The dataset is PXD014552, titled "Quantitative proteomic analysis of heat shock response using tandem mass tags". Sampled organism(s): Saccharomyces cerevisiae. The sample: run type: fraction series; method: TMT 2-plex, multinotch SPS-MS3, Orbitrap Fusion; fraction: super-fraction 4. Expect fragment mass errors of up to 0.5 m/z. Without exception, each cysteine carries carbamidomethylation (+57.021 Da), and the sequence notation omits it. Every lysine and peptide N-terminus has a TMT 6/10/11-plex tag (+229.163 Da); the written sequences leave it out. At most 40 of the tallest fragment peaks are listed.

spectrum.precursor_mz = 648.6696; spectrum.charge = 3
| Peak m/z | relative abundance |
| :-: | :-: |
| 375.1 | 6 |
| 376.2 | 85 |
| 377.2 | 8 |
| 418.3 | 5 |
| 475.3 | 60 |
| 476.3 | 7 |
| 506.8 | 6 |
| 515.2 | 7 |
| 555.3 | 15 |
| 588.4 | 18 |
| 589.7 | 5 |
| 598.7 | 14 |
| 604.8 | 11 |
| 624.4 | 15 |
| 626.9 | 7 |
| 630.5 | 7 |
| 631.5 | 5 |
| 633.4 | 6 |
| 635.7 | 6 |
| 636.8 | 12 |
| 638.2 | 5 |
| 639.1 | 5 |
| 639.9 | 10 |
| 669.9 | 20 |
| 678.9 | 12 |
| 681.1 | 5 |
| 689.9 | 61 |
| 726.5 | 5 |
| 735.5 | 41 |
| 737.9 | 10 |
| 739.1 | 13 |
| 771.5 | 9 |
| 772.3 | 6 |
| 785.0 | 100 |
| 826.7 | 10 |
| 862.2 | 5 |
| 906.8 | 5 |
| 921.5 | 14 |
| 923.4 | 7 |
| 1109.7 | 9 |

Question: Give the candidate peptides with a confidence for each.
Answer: LYGDNMGESCLVK
Estimated confidence: 0.99
Next best: none

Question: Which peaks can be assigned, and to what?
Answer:
mz,ion
785.0,b12^2+
376.2,y1
475.3,y2
735.5,b11^2+
669.9,b10-H2O^2+
588.4,y3
555.3,b8^2+
598.7,b9^2+
678.9,b10^2+
1109.7,b8
377.2,y1 iso1
476.3,y2 iso1
923.4,b6
418.3,y5^2+
726.5,b11-H2O^2+

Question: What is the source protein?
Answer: Regulatory protein SWI6 (SWI6, P09959), residues 345 to 357.

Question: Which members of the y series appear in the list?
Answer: y1, y2, y3 and y5.

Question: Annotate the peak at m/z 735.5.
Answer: m/z 735.5, ion b11^2+, the first 11 residues (LYGDNMGESCL), charge 2+.

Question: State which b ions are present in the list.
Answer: b6, b8, b9, b10, b11 and b12.